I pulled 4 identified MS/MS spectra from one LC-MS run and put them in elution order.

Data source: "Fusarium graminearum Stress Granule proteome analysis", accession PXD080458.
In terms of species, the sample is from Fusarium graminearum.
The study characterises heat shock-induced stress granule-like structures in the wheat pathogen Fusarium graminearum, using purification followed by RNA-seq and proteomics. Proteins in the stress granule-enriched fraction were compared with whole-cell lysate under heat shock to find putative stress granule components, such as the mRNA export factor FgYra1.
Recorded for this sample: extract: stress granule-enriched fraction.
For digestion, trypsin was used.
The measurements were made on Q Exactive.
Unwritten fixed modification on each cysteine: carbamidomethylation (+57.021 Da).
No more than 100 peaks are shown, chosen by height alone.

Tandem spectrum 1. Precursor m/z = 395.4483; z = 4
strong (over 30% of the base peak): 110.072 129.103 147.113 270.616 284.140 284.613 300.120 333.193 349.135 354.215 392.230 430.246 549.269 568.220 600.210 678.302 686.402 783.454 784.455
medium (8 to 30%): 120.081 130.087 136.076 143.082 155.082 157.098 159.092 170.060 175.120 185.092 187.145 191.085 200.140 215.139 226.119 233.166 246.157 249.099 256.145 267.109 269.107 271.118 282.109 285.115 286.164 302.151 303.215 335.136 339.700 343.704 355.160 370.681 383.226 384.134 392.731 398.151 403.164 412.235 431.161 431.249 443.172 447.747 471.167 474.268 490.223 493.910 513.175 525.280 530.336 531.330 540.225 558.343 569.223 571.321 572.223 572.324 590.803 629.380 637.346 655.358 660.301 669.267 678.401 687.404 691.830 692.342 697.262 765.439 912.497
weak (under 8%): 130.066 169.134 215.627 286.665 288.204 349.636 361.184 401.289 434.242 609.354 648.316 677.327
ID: VPSDMHEPGAKPWK 0.99
Fragment assignments: 110.072 imm H, 129.103 y(1)-H2O, 130.087 y(1)-NH3, 147.113 y(1), 159.092 imm W, 169.134 a(2), 215.627 y(3)++, 226.119 int. PGA, 282.109 int. PSD-H2O, 300.120 int. PSD, 333.193 y(2), 343.704 y(6)++, 354.215 int. PGAK, 355.160 int. EPGA, 370.681 y(13)++++, 384.134 int. DMH, 392.230 y(7)++, 392.731 y(7)++ 13C, 398.151 int. MHE, 412.235 y(3)-H2O, 430.246 y(3), 431.161 int. PSDM, 431.249 y(3) 13C, 447.747 y(8)-H2O++, 471.167 int. SDMH, 493.910 y(13)+++, 513.175 int. DMHE, 525.280 y(9)++, 558.343 y(4), 568.220 int. PSDMH, 569.223 int. PSDMH 13C, 590.803 y(10)++, 629.380 y(5), 637.346 int. PGAKPW, 648.316 y(11)++, 686.402 y(6), 687.404 y(6) 13C, 691.830 y(12)++, 697.262 int. PSDMHE, 783.454 y(7), 784.455 y(7) 13C, 912.497 y(8)

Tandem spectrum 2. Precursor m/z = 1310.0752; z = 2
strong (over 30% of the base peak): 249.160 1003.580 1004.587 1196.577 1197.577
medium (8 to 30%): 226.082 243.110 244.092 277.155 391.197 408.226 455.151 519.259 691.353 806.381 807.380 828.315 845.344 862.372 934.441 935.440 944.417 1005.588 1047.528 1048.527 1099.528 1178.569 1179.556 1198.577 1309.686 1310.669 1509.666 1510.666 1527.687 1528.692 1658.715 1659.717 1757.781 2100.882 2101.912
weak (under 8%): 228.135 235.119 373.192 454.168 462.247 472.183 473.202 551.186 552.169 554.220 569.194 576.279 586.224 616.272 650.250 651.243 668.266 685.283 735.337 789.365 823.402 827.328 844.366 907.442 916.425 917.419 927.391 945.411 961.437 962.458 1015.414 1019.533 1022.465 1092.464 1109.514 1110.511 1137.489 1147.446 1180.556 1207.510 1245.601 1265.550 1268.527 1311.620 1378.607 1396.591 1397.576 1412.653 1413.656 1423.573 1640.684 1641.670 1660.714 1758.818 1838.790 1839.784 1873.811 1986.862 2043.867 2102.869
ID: YLNQGGNDVMDTDPHGGLTQDQIM 0.99
Fragment assignments: 228.135 int. LN, 235.119 int. PH, 243.110 int. NQ, 244.092 int. QD, 249.160 a(2), 277.155 b(2), 373.192 b(3)-H2O, 391.197 b(3), 462.247 int. PHGGL, 473.202 int. TQDQ, 519.259 b(4), 576.279 b(5), 616.272 b(6)-NH3, 735.337 y(6), 844.366 b(8)-H2O, 845.344 b(8)-NH3, 862.372 b(8), 944.417 b(9)-NH3, 961.437 b(9), 962.458 y(9), 1092.464 b(10), 1099.528 y(10), 1178.569 y(11)-H2O, 1179.556 y(11)-NH3, 1180.556 y(11)-NH3 13C, 1196.577 y(11), 1197.577 y(11) 13C, 1198.577 y(11) 13C2, 1207.510 b(11), 1412.653 y(13), 1413.656 y(13) 13C, 1423.573 b(13), 1509.666 y(14)-H2O, 1510.666 y(14)-NH3, 1527.687 y(14), 1528.692 y(14) 13C, 1640.684 b(15)-NH3, 1658.715 y(15), 1659.717 y(15) 13C, 1660.714 y(15) 13C2, 1757.781 y(16), 1986.862 y(18), 2043.867 y(19), 2100.882 y(20)

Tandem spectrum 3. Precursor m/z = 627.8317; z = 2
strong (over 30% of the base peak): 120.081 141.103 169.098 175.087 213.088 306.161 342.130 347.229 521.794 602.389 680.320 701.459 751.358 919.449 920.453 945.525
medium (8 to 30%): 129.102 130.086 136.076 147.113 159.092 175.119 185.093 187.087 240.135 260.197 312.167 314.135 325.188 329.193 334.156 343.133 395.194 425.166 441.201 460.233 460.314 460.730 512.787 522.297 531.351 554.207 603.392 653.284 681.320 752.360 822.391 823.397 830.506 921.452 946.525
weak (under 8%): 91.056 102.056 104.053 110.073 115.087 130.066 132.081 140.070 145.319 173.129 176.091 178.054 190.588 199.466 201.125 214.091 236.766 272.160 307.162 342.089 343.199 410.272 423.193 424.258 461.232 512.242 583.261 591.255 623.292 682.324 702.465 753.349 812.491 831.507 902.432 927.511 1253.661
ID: [Gln->pyro-Glu]-QTPDEVAALSIK 0.99
Fragment assignments: 102.056 imm E, 129.102 y(1)-H2O, 130.086 y(1)-NH3, 147.113 y(1), 185.093 a(2), 213.088 b(2), 214.091 b(2) 13C, 260.197 y(2), 272.160 int. ALS, 314.135 int. TPD, 342.130 int. PDE, 343.133 int. PDE 13C, 343.199 int. AALS, 347.229 y(3), 425.166 b(4), 441.201 int. PDEV, 460.314 y(4), 512.787 y(10)-H2O++, 521.794 y(10)++, 522.297 y(10)++ 13C, 531.351 y(5), 554.207 b(5), 602.389 y(6), 603.392 y(6) 13C, 653.284 b(6), 701.459 y(7), 702.465 y(7) 13C, 812.491 y(8)-H2O, 830.506 y(8), 831.507 y(8) 13C, 927.511 y(9)-H2O, 945.525 y(9), 946.525 y(9) 13C
Looks chimeric with: FWPAAGYMPGR [z=2] - 175.119 y(1), 329.193 y(3), 334.156 b(2), 460.233 y(4), 680.320 y(6), 751.358 y(7), 822.391 y(8), 919.449 y(9)

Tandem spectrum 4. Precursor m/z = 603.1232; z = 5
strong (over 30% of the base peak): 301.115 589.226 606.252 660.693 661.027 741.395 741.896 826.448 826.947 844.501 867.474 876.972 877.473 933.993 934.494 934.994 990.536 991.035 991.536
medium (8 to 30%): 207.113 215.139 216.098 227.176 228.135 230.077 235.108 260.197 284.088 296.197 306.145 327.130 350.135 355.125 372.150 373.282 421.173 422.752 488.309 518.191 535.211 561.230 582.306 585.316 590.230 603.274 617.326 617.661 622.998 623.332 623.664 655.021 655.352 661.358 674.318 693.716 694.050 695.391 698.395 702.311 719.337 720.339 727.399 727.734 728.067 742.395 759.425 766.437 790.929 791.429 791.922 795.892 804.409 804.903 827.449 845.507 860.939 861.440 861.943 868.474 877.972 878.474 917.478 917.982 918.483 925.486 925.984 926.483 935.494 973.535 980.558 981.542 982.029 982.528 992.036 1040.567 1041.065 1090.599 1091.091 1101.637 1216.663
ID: ANDAYALLTVLNTAVHQDKEPMKDIIK 0.99
Fragment assignments: 207.113 int. AY-CO, 215.139 int. LT, 216.098 int. NT, 227.176 int. LL, 228.135 int. LN, 230.077 int. ND, 235.108 int. AY, 260.197 y(2), 284.088 b(3)-NH3, 301.115 b(3), 306.145 int. AYA, 350.135 int. DAY, 355.125 b(4)-NH3, 372.150 b(4), 373.282 y(3), 421.173 int. DAYA, 422.752 y(7)++, 488.309 y(4), 518.191 b(5)-NH3, 535.211 b(5), 589.226 b(6)-NH3, 590.230 b(6)-NH3 13C, 606.252 b(6), 622.998 y(16)+++, 623.332 y(16)+++ 13C, 623.664 y(16)+++ 13C2, 660.693 y(17)+++, 661.027 y(17)+++ 13C, 661.358 y(17)+++ 13C2, 693.716 y(18)+++, 694.050 y(18)+++ 13C, 698.395 int. PMKDII, 702.311 b(7)-NH3, 719.337 b(7), 720.339 b(7) 13C, 727.399 y(19)+++, 727.734 y(19)+++ 13C, 728.067 y(19)+++ 13C2, 741.395 y(12)++, 741.896 y(12)++ 13C, 742.395 y(12)++ 13C2, 790.929 y(13)++, 791.429 y(13)++ 13C, 826.448 y(14)++, 826.947 y(14)++ 13C, 827.449 y(14)++ 13C2, 844.501 y(7), 845.507 y(7) 13C, 876.972 y(15)++, 877.473 y(15)++ 13C, 877.972 y(15)++ 13C2, 878.474 y(15)++ 13C3, 925.486 y(16)-NH3++, 925.984 y(16)-NH3++ 13C, 926.483 y(16)-NH3++ 13C2, 933.993 y(16)++, 934.494 y(16)++ 13C, 934.994 y(16)++ 13C2, 935.494 y(16)++ 13C3, 973.535 y(8), 982.029 y(17)-NH3++, 982.528 y(17)-NH3++ 13C, 990.536 y(17)++, 991.035 y(17)++ 13C, 991.536 y(17)++ 13C2, 992.036 y(17)++ 13C3, 1090.599 y(19)++, 1091.091 y(19)++ 13C, 1101.637 y(9), 1216.663 y(10)